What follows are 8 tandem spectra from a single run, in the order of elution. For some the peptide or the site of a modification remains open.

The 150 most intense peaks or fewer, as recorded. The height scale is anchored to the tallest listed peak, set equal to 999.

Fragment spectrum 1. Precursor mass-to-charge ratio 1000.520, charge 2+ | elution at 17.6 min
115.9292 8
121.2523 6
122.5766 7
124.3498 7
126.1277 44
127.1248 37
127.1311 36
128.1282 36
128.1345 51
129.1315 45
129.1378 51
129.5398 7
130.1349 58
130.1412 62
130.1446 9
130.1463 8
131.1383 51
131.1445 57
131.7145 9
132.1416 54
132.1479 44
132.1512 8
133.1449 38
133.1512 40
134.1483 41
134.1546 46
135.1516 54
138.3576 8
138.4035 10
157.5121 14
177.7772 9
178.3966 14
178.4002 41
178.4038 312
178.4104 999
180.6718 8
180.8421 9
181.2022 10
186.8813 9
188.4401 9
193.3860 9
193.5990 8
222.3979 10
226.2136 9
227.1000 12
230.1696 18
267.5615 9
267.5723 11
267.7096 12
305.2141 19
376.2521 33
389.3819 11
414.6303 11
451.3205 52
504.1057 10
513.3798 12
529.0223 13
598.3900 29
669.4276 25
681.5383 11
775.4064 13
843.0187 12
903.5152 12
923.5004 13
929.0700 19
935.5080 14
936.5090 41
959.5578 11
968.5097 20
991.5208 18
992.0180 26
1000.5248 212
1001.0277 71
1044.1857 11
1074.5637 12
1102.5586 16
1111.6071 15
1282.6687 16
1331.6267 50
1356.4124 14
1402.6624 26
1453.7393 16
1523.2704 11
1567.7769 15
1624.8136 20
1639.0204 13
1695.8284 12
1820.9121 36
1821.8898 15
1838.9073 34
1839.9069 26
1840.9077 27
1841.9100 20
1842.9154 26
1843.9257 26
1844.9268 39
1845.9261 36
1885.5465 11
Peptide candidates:
* [TMTpro]-AGGGGGGGGGGGVNDAFK[TMTpro] (90%)
Molecular formula: C72[13C]14H136N22[15N]4O28; Calculated monoisotopic mass: 1999.0368 Da; Source protein: Far upstream element-binding protein 1 (FUBP1, Q96AE4); Termini: one end was not made by the enzyme
Fragment annotation:
- 126.13: reporter ion
- 127.12: reporter ion
- 127.13: reporter ion
- 128.13: reporter ion
- 128.13: reporter ion
- 129.13: reporter ion
- 129.14: reporter ion
- 130.13: reporter ion
- 130.14: reporter ion
- 130.14: reporter ion
- 130.15: reporter ion
- 131.14: reporter ion
- 131.14: reporter ion
- 132.14: reporter ion
- 132.15: reporter ion
- 132.15: reporter ion
- 133.14: reporter ion
- 133.15: reporter ion
- 134.15: reporter ion
- 134.15: reporter ion
- 135.15: reporter ion
- 305.21: whole tag
- 376.25: b1
- 451.32: y1
- 598.39: y2
- 669.43: y3
- 775.41: b8
- 991.52: parent-H2O++
- 992.02: parent-NH3++
- 1000.52: parent++
- 1001.03: parent++ isotope
- 1074.56: a13
- 1102.56: b13
- 1111.61: y8
- 1282.67: y11
- 1331.63: b15
- 1402.66: b16
- 1453.74: y14
- 1567.78: y16
- 1624.81: y17

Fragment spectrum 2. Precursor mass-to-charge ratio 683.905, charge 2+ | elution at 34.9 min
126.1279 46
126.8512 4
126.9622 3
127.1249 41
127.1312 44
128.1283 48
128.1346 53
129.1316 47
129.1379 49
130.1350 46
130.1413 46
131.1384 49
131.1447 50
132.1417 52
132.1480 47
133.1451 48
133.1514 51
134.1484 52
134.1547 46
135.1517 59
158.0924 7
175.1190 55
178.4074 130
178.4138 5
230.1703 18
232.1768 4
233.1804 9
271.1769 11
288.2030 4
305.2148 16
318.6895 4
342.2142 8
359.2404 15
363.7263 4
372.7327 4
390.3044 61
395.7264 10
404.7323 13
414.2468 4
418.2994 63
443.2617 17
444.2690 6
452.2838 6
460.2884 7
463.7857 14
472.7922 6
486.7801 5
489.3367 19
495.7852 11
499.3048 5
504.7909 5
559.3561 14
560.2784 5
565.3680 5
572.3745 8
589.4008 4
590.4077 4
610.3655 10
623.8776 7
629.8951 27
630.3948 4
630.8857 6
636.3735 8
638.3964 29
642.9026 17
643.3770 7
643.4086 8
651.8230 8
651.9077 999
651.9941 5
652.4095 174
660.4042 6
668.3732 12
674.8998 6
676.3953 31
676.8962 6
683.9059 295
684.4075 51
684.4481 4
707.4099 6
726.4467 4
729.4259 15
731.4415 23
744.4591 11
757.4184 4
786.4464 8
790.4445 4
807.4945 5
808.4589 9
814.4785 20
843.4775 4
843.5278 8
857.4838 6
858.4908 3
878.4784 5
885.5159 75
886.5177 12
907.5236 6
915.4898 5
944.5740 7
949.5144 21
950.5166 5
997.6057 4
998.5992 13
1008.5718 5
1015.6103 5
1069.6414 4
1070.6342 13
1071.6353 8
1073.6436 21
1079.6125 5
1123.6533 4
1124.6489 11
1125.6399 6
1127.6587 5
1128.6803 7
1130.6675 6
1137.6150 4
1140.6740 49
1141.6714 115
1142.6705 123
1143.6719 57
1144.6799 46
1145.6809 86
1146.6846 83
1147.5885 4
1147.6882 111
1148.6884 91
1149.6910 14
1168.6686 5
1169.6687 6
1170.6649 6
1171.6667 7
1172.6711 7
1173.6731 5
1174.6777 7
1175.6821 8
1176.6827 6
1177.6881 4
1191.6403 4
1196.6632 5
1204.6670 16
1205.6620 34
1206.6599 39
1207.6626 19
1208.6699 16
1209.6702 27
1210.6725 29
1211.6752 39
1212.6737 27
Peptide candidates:
* [TMTpro]-IAM[Oxidation]ATVTALR (85%)
* something else (15%)
Molecular formula: C53[13C]7H108N14[15N]2O17S; Calculated monoisotopic mass: 1365.7975 Da; Termini: one end was not made by the enzyme
Fragment annotation:
- 126.13: reporter ion
- 127.12: reporter ion
- 127.13: reporter ion
- 128.13: reporter ion
- 128.13: reporter ion
- 129.13: reporter ion
- 129.14: reporter ion
- 130.14: reporter ion
- 130.14: reporter ion
- 131.14: reporter ion
- 131.14: reporter ion
- 132.14: reporter ion
- 132.15: reporter ion
- 133.15: reporter ion
- 133.15: reporter ion
- 134.15: reporter ion
- 134.15: reporter ion
- 135.15: reporter ion
- 158.09: y1-NH3
- 175.12: y1
- 271.18: y2-NH3
- 288.20: y2
- 305.21: whole tag
- 342.21: y3-NH3
- 359.24: y3
- 390.30: a1
- 418.30: b1
- 443.26: y4-NH3
- 444.27: y4-NH3 isotope
- 460.29: y4
- 489.34: b2
- 559.36: y5
- 572.37: b3-CH4SO
- 636.37: b3
- 643.38: y6-NH3
- 643.41: b4-CH4SO
- 651.91: parent-CH4SO++
- 652.41: parent-CH4SO++ isotope
- 660.40: y6
- 674.90: parent-H2O++
- 683.91: parent++
- 684.41: parent++ isotope
- 707.41: b4
- 731.44: y7
- 744.46: b5-CH4SO
- 790.44: b5-H2O
- 808.46: b5
- 814.48: y8-CH4SO
- 843.53: b6-CH4SO
- 878.48: y8
- 885.52: y9-CH4SO
- 886.52: y9-CH4SO isotope
- 907.52: b6
- 944.57: b7-CH4SO
- 949.51: y9
- 950.52: y9 isotope
- 1008.57: b7
- 1015.61: b8-CH4SO
- 1079.61: b8
- 1174.68: b9-H2O
- 1175.68: b9-H2O isotope
- 1176.68: b9-H2O 2nd isotope
- 1177.69: b9-H2O 3rd isotope

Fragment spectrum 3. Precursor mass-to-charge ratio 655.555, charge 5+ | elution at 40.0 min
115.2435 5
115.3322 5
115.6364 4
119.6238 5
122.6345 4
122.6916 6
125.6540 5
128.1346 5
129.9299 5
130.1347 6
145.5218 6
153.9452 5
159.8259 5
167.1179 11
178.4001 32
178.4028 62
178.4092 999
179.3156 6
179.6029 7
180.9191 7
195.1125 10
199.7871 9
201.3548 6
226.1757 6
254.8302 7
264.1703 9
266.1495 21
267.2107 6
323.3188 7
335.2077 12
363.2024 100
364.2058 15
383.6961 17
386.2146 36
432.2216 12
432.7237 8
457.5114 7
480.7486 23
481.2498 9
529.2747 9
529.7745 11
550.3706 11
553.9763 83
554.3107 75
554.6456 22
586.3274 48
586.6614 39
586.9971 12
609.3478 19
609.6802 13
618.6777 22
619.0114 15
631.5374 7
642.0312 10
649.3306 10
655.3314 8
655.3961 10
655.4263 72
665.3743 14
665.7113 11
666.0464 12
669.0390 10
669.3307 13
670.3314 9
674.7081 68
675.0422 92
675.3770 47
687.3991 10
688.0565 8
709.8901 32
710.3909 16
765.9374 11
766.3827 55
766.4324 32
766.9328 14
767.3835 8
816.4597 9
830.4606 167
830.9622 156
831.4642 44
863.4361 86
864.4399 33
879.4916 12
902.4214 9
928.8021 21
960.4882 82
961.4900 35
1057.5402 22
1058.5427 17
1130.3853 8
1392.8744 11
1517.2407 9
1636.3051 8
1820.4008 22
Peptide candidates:
* [TMTpro]-VAPDTGVHTVHIQPPPAPPPPPPPADGGPR picked at isotope +1 (90%)
Molecular formula: C143[13C]7H231N39[15N]2O41; Calculated monoisotopic mass: 3271.7427 Da; Source protein: Multiple epidermal growth factor-like domains protein 8 (MEGF8, Q7Z7M0)
Fragment annotation:
- 128.13: reporter ion
- 130.13: reporter ion
- 266.15: int. PPA
- 363.20: int. PPPA
- 364.21: int. PPPA isotope
- 383.70: y8++
- 386.21: y4
- 432.22: y9++
- 432.72: y9++ isotope
- 480.75: y10++
- 481.25: y10++ isotope
- 529.27: y11++
- 529.77: y11++ isotope
- 553.98: b13+++
- 554.31: b13+++ isotope
- 554.65: b13+++ 2nd isotope
- 586.33: b14+++
- 586.66: b14+++ isotope
- 587.00: b14+++ 2nd isotope
- 618.68: b15+++
- 619.01: b15+++ isotope
- 669.33: y7
- 670.33: y7 isotope
- 674.71: b17+++
- 675.04: b17+++ isotope
- 675.38: b17+++ 2nd isotope
- 687.40: b4
- 709.89: b11++
- 710.39: b11++ isotope
- 766.38: y8
- 766.43: b12++
- 766.93: b12++ isotope
- 767.38: y8 isotope
- 830.46: b13++
- 830.96: b13++ isotope
- 831.46: b13++ 2nd isotope
- 863.44: y9
- 864.44: y9 isotope
- 960.49: y10
- 961.49: y10 isotope
- 1057.54: y11
- 1058.54: y11 isotope

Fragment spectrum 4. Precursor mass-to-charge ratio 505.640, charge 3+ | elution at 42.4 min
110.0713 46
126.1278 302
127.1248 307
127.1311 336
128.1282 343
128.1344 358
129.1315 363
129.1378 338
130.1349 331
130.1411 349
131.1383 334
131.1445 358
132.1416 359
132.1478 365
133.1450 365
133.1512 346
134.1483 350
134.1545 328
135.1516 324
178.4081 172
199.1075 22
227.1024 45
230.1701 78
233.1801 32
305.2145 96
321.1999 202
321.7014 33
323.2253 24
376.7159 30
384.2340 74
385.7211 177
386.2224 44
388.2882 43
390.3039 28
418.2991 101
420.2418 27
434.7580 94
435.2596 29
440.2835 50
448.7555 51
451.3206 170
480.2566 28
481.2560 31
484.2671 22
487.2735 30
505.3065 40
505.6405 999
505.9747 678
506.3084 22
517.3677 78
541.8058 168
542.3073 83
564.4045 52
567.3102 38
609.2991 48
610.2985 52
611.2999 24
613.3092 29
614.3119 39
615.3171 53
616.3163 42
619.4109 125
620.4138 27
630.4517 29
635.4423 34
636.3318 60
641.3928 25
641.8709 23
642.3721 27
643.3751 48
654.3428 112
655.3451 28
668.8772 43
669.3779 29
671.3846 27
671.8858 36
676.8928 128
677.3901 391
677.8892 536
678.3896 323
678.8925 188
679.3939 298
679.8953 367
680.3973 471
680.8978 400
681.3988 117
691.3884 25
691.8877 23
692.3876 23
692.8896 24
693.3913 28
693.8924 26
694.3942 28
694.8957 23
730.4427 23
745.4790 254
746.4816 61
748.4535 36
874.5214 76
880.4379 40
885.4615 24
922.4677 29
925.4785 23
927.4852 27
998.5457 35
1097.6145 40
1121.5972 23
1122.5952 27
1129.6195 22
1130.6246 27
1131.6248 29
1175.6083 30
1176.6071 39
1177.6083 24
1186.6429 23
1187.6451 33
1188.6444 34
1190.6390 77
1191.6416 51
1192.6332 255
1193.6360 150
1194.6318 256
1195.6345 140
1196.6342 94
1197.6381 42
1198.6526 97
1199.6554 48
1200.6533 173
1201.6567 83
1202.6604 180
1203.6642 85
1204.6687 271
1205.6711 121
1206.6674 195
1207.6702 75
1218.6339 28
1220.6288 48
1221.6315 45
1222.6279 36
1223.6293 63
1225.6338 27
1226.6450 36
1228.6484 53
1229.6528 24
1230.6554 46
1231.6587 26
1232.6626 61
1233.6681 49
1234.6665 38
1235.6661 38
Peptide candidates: no reliable match

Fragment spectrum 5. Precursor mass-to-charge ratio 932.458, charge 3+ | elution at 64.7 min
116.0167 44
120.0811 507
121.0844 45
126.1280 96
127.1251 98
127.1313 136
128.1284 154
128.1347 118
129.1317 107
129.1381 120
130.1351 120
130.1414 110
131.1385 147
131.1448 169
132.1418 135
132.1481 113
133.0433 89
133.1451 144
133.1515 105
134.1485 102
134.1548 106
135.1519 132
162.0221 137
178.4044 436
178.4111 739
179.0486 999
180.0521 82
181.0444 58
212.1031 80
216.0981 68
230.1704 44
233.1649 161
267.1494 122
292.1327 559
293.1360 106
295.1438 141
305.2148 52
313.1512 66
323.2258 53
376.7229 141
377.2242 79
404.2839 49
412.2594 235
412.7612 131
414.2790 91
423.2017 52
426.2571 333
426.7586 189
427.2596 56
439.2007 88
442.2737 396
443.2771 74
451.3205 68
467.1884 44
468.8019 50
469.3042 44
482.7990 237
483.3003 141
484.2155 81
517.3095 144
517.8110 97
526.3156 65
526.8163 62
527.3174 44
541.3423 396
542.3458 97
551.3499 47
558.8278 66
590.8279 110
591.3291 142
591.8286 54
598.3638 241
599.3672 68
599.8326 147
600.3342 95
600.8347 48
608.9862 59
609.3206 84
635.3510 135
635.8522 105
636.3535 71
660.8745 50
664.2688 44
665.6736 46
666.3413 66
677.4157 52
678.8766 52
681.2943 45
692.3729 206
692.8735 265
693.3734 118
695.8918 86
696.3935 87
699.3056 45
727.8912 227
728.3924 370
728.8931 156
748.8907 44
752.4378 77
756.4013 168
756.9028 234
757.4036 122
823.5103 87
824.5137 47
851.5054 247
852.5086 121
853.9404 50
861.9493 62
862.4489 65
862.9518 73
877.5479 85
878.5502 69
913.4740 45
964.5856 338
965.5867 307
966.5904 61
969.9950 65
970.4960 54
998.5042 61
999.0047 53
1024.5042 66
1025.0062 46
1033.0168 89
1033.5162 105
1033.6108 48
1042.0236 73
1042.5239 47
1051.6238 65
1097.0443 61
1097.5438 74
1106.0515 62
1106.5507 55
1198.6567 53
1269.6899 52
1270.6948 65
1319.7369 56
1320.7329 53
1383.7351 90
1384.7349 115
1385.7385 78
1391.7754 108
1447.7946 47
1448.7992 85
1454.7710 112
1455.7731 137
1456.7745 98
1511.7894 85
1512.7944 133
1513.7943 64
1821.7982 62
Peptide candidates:
* [TMTpro]-HVGPGVLSM[Oxidation]ANAGPNTNGSQFFIC[Carbamidomethyl] (99%)
Molecular formula: C115[13C]7H188N32[15N]2O37S2; Calculated monoisotopic mass: 2794.3492 Da; Source protein: Peptidyl-prolyl cis-trans isomerase F, mitochondrial (PPIF, P30405); Termini: one end was not made by the enzyme
Fragment annotation:
- 120.08: immonium F
- 121.08: immonium F isotope
- 126.13: reporter ion
- 127.13: reporter ion
- 127.13: reporter ion
- 128.13: reporter ion
- 128.13: reporter ion
- 129.13: reporter ion
- 129.14: reporter ion
- 130.14: reporter ion
- 130.14: reporter ion
- 131.14: reporter ion
- 131.14: reporter ion
- 132.14: reporter ion
- 132.15: reporter ion
- 133.04: immonium C(cam)
- 133.15: reporter ion
- 133.15: reporter ion
- 134.15: reporter ion
- 134.15: reporter ion
- 135.15: reporter ion
- 179.05: y1
- 180.05: y1 isotope
- 212.10: int. PN
- 216.10: int. NT
- 267.15: int. FF-CO
- 292.13: y2
- 293.14: y2 isotope
- 295.14: int. FF
- 305.21: whole tag
- 313.15: int. PNT
- 376.72: b5++
- 377.22: b5++ isotope
- 414.28: a1
- 423.20: int. QFF
- 426.26: b6++
- 426.76: b6++ isotope
- 427.26: b6++ 2nd isotope
- 439.20: y3
- 442.27: b1
- 443.28: b1 isotope
- 482.80: b7++
- 483.30: b7++ isotope
- 484.22: int. PNTNG
- 517.31: b8-H2O++
- 517.81: b8-H2O++ isotope
- 526.32: b8++
- 526.82: b8++ isotope
- 527.32: b8++ 2nd isotope
- 541.34: b2
- 542.35: b2 isotope
- 590.83: b9-H2O++
- 591.33: b9-H2O++ isotope
- 591.83: b9-H2O++ 2nd isotope
- 598.36: b3
- 599.37: b3 isotope
- 599.83: b9++
- 600.33: b9++ isotope
- 600.83: b9++ 2nd isotope
- 635.35: b10++
- 635.85: b10++ isotope
- 636.35: b10++ 2nd isotope
- 692.37: b11++
- 692.87: b11++ isotope
- 693.37: b11++ 2nd isotope
- 727.89: b12++
- 728.39: b12++ isotope
- 728.89: b12++ 2nd isotope
- 752.44: b5
- 756.40: b13++
- 756.90: b13++ isotope
- 757.40: b13++ 2nd isotope
- 823.51: a6
- 824.51: a6 isotope
- 851.51: b6
- 852.51: b6 isotope
- 861.95: b15++
- 862.45: b15++ isotope
- 862.95: b15++ 2nd isotope
- 964.59: b7
- 965.59: b7 isotope
- 966.59: b7 2nd isotope
- 1033.02: b19-NH3++
- 1033.52: b19-NH3++ isotope
- 1033.61: b8-H2O
- 1051.62: b8
- 1097.04: b20-NH3++
- 1097.54: b20-NH3++ isotope
- 1198.66: b9
- 1269.69: b10
- 1270.69: b10 isotope
- 1319.74: b11-CH4SO
- 1320.73: b11-CH4SO isotope
- 1383.74: b11
- 1384.73: b11 isotope
- 1385.74: b11 2nd isotope
- 1447.79: b13-CH4SO
- 1454.77: b12
- 1455.77: b12 isotope
- 1456.77: b12 2nd isotope
- 1511.79: b13
- 1512.79: b13 isotope
- 1513.79: b13 2nd isotope

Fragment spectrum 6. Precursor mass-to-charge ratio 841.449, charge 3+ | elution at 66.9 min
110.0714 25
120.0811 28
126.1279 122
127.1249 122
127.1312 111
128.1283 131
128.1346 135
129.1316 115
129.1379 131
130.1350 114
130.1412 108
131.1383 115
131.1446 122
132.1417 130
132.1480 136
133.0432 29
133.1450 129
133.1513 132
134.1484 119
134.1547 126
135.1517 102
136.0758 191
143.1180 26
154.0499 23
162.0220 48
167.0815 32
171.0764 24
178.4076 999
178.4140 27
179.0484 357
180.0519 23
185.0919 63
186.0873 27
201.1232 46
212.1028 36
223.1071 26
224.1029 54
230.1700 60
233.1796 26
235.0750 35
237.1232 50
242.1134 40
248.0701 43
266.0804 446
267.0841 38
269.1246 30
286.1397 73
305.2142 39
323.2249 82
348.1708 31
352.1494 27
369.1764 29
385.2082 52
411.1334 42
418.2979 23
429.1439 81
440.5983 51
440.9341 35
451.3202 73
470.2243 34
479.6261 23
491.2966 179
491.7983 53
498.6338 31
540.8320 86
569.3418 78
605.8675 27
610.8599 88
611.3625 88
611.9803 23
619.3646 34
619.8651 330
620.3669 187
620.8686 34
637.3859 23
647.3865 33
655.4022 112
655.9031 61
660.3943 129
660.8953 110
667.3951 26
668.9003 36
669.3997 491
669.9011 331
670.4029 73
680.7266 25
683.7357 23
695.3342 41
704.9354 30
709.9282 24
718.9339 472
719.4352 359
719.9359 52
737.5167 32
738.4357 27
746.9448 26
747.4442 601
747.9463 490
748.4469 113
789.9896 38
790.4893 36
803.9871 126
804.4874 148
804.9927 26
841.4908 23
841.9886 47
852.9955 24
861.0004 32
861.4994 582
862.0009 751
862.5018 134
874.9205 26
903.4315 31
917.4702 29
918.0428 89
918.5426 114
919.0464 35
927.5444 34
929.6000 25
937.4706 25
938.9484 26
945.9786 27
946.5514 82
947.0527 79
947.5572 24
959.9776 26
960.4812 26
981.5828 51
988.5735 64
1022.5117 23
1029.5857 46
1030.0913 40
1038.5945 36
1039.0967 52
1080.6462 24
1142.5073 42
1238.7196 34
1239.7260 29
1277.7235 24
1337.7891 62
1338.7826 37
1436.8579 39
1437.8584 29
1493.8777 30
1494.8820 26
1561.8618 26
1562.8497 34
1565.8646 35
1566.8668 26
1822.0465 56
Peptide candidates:
* [TMTpro]-K[TMTpro]EDVGTVVGIDLGTTYSC[Carbamidomethyl] (99%)
Molecular formula: C97[13C]14H182N22[15N]4O37S; Calculated monoisotopic mass: 2521.3231 Da; Source protein: Endoplasmic reticulum chaperone BiP (HSPA5, P11021); Termini: one end was not made by the enzyme
Fragment annotation:
- 126.13: reporter ion
- 127.12: reporter ion
- 127.13: reporter ion
- 128.13: reporter ion
- 128.13: reporter ion
- 129.13: reporter ion
- 129.14: reporter ion
- 130.14: reporter ion
- 130.14: reporter ion
- 131.14: reporter ion
- 131.14: reporter ion
- 132.14: reporter ion
- 132.15: reporter ion
- 133.04: immonium C(cam)
- 133.15: reporter ion
- 133.15: reporter ion
- 134.15: reporter ion
- 134.15: reporter ion
- 135.15: reporter ion
- 136.08: immonium Y
- 179.05: y1
- 180.05: y1 isotope
- 201.12: int. TV
- 248.07: y2-H2O
- 266.08: y2
- 267.08: y2 isotope
- 286.14: int. GID
- 305.21: whole tag
- 352.15: int. TYS
- 385.21: int. VGID
- 411.13: y3-H2O
- 429.14: y3
- 491.30: b3++
- 491.80: b3++ isotope
- 540.83: b4++
- 569.34: b5++
- 610.86: b6-H2O++
- 611.36: b6-H2O++ isotope
- 619.87: b6++
- 620.37: b6++ isotope
- 620.87: b6++ 2nd isotope
- 660.39: b7-H2O++
- 660.90: b7-H2O++ isotope
- 669.40: b7++
- 669.90: b7++ isotope
- 670.40: b7++ 2nd isotope
- 709.93: b8-H2O++
- 718.93: b8++
- 719.44: b8++ isotope
- 719.94: b8++ 2nd isotope
- 737.52: b1
- 738.44: b9-H2O++
- 747.44: b9++
- 747.95: b9++ isotope
- 748.45: b9++ 2nd isotope
- 803.99: b10++
- 804.49: b10++ isotope
- 804.99: b10++ 2nd isotope
- 861.50: b11++
- 862.00: b11++ isotope
- 862.50: b11++ 2nd isotope
- 918.04: b12++
- 918.54: b12++ isotope
- 919.05: b12++ 2nd isotope
- 946.55: b13++
- 947.05: b13++ isotope
- 947.56: b13++ 2nd isotope
- 981.58: b3
- 1038.59: b15-H2O++
- 1039.10: b15-H2O++ isotope
- 1080.65: b4
- 1238.72: b6
- 1239.73: b6 isotope
- 1337.79: b7
- 1338.78: b7 isotope
- 1436.86: b8
- 1437.86: b8 isotope
- 1493.88: b9
- 1494.88: b9 isotope

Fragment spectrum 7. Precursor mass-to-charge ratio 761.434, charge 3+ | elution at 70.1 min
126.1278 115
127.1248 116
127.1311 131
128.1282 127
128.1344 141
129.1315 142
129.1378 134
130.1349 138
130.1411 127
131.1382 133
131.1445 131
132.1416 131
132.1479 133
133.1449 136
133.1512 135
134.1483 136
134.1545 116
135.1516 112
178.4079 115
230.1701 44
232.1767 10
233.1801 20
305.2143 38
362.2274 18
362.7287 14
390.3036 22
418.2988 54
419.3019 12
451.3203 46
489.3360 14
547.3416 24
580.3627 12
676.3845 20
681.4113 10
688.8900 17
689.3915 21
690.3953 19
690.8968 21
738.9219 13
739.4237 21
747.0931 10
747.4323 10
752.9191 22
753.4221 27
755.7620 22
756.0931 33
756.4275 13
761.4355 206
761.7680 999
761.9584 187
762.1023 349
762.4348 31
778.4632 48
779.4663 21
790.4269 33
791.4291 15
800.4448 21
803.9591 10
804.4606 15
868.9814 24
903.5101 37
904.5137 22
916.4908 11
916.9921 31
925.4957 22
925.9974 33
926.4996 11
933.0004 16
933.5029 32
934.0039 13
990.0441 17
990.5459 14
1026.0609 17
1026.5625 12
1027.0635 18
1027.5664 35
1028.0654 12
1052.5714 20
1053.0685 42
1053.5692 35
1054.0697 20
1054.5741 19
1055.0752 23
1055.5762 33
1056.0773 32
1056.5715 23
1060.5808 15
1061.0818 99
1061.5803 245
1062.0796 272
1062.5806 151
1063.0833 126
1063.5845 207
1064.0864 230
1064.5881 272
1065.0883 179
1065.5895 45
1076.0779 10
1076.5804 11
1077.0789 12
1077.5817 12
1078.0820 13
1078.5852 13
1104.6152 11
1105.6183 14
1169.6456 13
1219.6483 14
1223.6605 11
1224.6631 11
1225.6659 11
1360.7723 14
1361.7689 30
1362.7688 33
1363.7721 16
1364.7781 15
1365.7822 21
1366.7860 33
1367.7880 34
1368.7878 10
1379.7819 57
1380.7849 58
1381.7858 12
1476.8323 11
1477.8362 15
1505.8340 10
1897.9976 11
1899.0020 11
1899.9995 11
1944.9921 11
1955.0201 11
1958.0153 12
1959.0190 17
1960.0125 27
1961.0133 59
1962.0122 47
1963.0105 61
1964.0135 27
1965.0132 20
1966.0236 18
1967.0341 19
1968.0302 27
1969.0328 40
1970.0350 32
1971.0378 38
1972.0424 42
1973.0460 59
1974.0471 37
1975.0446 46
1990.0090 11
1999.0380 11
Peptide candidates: unknown

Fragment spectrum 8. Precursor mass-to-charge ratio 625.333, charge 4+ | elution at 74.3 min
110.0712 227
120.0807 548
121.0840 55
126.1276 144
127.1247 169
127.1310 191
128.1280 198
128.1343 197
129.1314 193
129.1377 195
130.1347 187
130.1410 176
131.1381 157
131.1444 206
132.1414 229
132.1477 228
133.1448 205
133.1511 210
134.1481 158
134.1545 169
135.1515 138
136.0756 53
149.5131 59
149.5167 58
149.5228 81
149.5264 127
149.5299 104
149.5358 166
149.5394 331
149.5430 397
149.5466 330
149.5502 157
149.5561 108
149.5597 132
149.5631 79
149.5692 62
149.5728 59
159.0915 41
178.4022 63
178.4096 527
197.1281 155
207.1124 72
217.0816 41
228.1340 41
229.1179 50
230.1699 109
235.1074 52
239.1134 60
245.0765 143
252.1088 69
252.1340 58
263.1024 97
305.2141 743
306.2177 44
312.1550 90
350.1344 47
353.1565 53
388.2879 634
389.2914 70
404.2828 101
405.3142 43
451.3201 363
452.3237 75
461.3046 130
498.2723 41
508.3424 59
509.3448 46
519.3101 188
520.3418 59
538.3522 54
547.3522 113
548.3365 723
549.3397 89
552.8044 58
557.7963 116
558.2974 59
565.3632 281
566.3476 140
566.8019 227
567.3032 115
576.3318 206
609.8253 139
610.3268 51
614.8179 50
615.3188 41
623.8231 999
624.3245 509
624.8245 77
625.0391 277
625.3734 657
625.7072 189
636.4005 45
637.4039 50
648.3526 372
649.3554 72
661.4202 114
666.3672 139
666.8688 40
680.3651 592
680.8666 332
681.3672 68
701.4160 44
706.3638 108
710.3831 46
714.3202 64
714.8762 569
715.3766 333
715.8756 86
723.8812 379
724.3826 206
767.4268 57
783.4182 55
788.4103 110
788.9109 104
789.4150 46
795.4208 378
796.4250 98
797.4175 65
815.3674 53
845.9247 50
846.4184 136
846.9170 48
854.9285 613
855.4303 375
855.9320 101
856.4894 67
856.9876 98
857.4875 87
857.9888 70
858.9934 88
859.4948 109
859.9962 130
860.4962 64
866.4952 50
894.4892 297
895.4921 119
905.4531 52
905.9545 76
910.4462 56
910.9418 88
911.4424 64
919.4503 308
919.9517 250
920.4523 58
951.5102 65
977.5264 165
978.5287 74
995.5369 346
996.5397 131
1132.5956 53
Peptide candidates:
* [TMTpro]-VDEFVTHNLSFDEIN[Ammonia-loss]K[TMTpro] (55%)
* something else (45%)
Fragment annotation:
- 110.07: immonium H
- 120.08: immonium F
- 121.08: immonium F isotope
- 126.13: reporter ion
- 127.12: reporter ion
- 127.13: reporter ion
- 128.13: reporter ion
- 128.13: reporter ion
- 129.13: reporter ion
- 129.14: reporter ion
- 130.13: reporter ion
- 130.14: reporter ion
- 131.14: reporter ion
- 131.14: reporter ion
- 132.14: reporter ion
- 132.15: reporter ion
- 133.14: reporter ion
- 133.15: reporter ion
- 134.15: reporter ion
- 134.15: reporter ion
- 135.15: reporter ion
- 207.11: int. SF-CO
- 217.08: int. DE-CO
- 228.13: int. NL
- 235.11: int. SF
- 239.11: int. TH
- 245.08: int. DE
- 252.11: int. HN
- 263.10: int. FD
- 305.21: whole tag
- 306.22: whole tag isotope
- 350.13: int. SFD
- 353.16: int. THN
- 404.28: b1
- 451.32: y1
- 452.32: y1 isotope
- 519.31: b2
- 548.34: y2
- 549.34: y2 isotope
- 557.80: b7-H2O++
- 558.30: b7-H2O++ isotope
- 566.80: b7++
- 567.30: b7++ isotope
- 614.82: b8-H2O++
- 615.32: b8-H2O++ isotope
- 648.35: b3
- 649.36: b3 isotope
- 661.42: y3
- 680.37: b9++
- 680.87: b9++ isotope
- 681.37: b9++ 2nd isotope
- 714.88: b10-H2O++
- 715.38: b10-H2O++ isotope
- 715.88: b10-H2O++ 2nd isotope
- 723.88: b10++
- 724.38: b10++ isotope
- 767.43: a4
- 788.41: b11-H2O++
- 788.91: b11-H2O++ isotope
- 789.42: b11-H2O++ 2nd isotope
- 795.42: b4
- 796.43: b4 isotope
- 797.42: b11++
- 845.92: b12-H2O++
- 846.42: b12-NH3++
- 846.92: b12-NH3++ isotope
- 854.93: b12++
- 855.43: b12++ isotope
- 855.93: b12++ 2nd isotope
- 866.50: a5
- 894.49: b5
- 895.49: b5 isotope
- 910.45: b13-H2O++
- 910.94: b13-NH3++
- 911.44: b13-NH3++ isotope
- 919.45: b13++
- 919.95: b13++ isotope
- 920.45: b13++ 2nd isotope
- 977.53: b6-H2O
- 978.53: b6-H2O isotope
- 995.54: b6
- 996.54: b6 isotope
- 1132.60: b7

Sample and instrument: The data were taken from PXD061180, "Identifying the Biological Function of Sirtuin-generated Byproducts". The sample derives from Homo sapiens. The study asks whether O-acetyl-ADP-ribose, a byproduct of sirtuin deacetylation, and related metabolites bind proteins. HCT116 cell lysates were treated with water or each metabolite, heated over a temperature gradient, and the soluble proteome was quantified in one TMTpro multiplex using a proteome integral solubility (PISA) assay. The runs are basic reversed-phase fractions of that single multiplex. Sample details: strain: HCT116; material: cell lysate; extract: soluble fraction after 48-58 °C heat gradient; multiplexed treatments: water control, O-acetyl-ADP-ribose, ADP-ribose, nicotinamide, NAD, AMP (1 mM each). The digesting enzyme was trypsin. Fragmentation was carried out by HCD, with Orbitrap Fusion Lumos as the instrument.